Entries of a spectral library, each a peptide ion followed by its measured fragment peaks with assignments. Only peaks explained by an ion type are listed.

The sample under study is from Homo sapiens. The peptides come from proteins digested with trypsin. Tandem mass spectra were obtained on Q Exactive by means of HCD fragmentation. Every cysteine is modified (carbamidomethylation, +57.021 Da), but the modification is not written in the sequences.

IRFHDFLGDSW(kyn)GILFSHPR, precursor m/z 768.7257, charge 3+
110.071  47 "immonium H"; 120.081  69 "immonium F"; 175.119  13 "y1"; 272.172  38 "y2"; 335.177  30 "b5^2"; 400.163  12 "int. FHD"; 408.711  29 "b6^2"; 409.234  12 "y3";
465.252  11 "b7^2"; 496.262  36 "y4"; 551.277  31 "b9^2"; 554.324  12 "b4"; 594.793  10 "b10^2"; 643.330  82 "y5"; 669.346  45 "b5"; 689.830  14 "b11^2";
718.339  35 "b12^2"; 756.414  100 "y6"; 774.880  17 "b13^2"; 816.413  27 "b6"; 869.496  17 "y7"; 926.519  75 "y8"; 929.498  27 "b7"; 935.447  17 "y16-H2O^2";
986.520  10 "b8"; 1101.546  28 "b9"; 1116.596  14 "y9"; 1203.621  16 "y10"; 1375.673  20 "y12"; 1435.671  17 "b12"
Certainty: fairly confident, 90%

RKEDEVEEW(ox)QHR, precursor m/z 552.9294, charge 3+
102.055  54 "immonium E"; 110.071  24 "immonium H"; 112.087  7 "immonium R-NH3"; 156.592  7 "y2^2"; 175.119  73 "y1"; 229.117  7 "int. EV"; 258.144  9 "int. KE"; 265.139  8 "b4^2";
295.150  6 "y2-NH3"; 312.178  39 "y2"; 320.655  7 "b5-H2O^2"; 321.657  7 "y4^2"; 329.659  9 "b5^2"; 377.172  20 "y5-H2O^2"; 379.193  27 "b6^2"; 423.209  9 "y3-NH3";
440.236  49 "y3"; 441.694  10 "y6-H2O^2"; 443.716  16 "b7^2"; 450.700  15 "y6^2"; 529.271  65 "b4"; 547.257  25 "parent-NH3^3"; 609.270  8 "b9^2"; 624.298  33 "y4-H2O";
630.315  9 "a5"; 640.299  16 "b5-H2O"; 642.309  82 "y4"; 658.313  82 "b5"; 729.384  19 "a6"; 753.337  21 "y5-H2O"; 757.383  32 "b6"; 771.351  86 "y5";
882.386  32 "y6-H2O"; 883.365  8 "y6-NH3"; 886.422  42 "b7"; 900.394  100 "y6"; 1015.460  28 "b8"
Certainty: fairly confident, 90%

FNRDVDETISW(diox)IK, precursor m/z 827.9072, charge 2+
120.081  44 "immonium F"; 129.102  91 "y1-H2O"; 130.086  40 "y1-NH3"; 147.113  77 "y1"; 260.197  38 "y2"; 461.238  43 "y3-NH3"; 478.266  16 "y3"; 480.215  22 "b8-H2O^2";
489.220  13 "b8^2"; 565.297  68 "y4"; 747.340  92 "b6"; 818.899  61 "parent-H2O^2"; 876.384  38 "b7"; 908.469  30 "y7"; 959.419  26 "b8-H2O"; 977.429  80 "b8";
1005.493  23 "y8-H2O"; 1023.495  15 "y8"; 1062.519  43 "a9"; 1090.515  58 "b9"; 1159.534  16 "b10-H2O"; 1177.552  38 "b10"; 1237.589  13 "y10"; 1377.596  14 "b11-H2O";
1395.618  100 "b11"; 1508.697  24 "b12"
Certainty: fairly confident, 90%

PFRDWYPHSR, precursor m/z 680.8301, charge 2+
110.071  49 "immonium H"; 112.087  10 "immonium R-NH3"; 120.081  9 "immonium F"; 136.076  9 "immonium Y"; 175.119  81 "y1"; 217.133  23 "a2"; 235.119  17 "int. PH"; 245.128  15 "b2";
262.151  20 "y2"; 384.204  8 "b3-NH3"; 401.229  22 "b3"; 479.236  18 "y4-NH3"; 481.728  22 "b7^2"; 496.262  60 "y4"; 499.228  14 "b4-NH3"; 516.256  52 "b4";
550.257  16 "b8^2"; 558.769  7 "y8^2"; 584.770  7 "b9-H2O^2"; 632.305  19 "y9^2"; 659.326  21 "y5"; 671.824  45 "parent-H2O^2"; 672.315  100 "parent-NH3^2"; 837.399  21 "a6";
845.404  87 "y6"; 865.398  63 "b6"; 942.421  16 "y7-H2O"; 943.412  7 "y7-NH3"; 960.428  61 "y7"; 1071.511  6 "a8"; 1099.506  33 "b8"; 1186.537  9 "b9";
1246.568  20 "y9-NH3"
Certainty: confident, 99%

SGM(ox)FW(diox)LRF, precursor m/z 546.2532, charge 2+
117.066  9 "a2"; 120.081  18 "immonium F"; 145.061  12 "b2"; 166.086  5 "y1"; 205.064  7 "int. GM(ox)"; 228.098  7 "b3-CH4SO"; 274.085  2 "b3-H2O"; 292.096  16 "b3";
305.160  4 "y2-NH3"; 322.187  19 "y2"; 366.144  4 "int. FW(diox)"; 392.193  4 "y5-NH3^2"; 435.271  29 "y3"; 442.226  22 "y6-CH4SO^2"; 465.713  2 "y6-NH3^2"; 474.225  4 "y6^2";
514.253  24 "parent-CH4SO^2"; 593.236  2 "b5-CH4SO"; 635.329  6 "y4-H2O"; 636.313  23 "y4-NH3"; 653.339  46 "y4"; 783.381  2 "y5-NH3"; 800.407  100 "y5"; 883.444  13 "y6-CH4SO";
940.466  6 "y7-CH4SO"; 947.442  7 "y6"; 1004.461  3 "y7"
Certainty: fairly confident, 90%